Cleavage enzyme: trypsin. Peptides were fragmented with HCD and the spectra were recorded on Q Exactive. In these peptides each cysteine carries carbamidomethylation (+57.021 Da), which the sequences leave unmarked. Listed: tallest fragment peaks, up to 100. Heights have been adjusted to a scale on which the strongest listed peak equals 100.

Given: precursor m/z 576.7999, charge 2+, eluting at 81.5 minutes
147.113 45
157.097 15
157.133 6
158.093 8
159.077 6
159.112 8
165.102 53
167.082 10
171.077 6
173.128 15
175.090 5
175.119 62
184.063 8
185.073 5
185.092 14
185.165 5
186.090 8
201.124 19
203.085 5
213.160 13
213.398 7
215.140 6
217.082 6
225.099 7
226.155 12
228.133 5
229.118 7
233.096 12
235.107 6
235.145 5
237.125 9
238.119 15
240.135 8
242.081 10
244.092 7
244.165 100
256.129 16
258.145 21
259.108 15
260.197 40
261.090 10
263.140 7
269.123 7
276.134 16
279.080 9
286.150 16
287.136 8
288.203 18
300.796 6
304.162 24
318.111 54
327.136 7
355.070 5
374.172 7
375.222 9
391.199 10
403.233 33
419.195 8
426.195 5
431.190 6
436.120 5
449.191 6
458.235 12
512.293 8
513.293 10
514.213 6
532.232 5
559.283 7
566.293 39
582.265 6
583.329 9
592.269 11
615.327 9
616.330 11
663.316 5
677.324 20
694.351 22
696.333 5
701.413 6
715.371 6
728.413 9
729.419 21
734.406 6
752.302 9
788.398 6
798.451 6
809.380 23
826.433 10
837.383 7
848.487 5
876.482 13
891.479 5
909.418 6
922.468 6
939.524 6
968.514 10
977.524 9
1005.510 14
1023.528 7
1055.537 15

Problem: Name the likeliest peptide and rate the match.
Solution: PSAYYVLDPK
How sure: 0.99

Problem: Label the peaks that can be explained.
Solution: 147.113 is y1; 157.097 is a2; 167.082 is b2-H2O; 185.092 is b2; 226.155 is y2-H2O; 228.133 is a3; 238.119 is b3-H2O; 244.165 is y2; 256.129 is b3; 391.199 is a4; 419.195 is b4; 582.265 is b5; 663.316 is b6-H2O; 734.406 is y6; 968.514 is y8; 1055.537 is y9

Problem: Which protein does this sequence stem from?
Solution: UDP-glucuronosyltransferase 2B17 (Ugt2b17, P08542), residues 58 to 67 (other genes whose proteins hold it: 4).

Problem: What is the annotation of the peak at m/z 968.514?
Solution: The peak at m/z 968.514 belongs to y8, i.e. the last 8 residues (AYYVLDPK), charge 1+.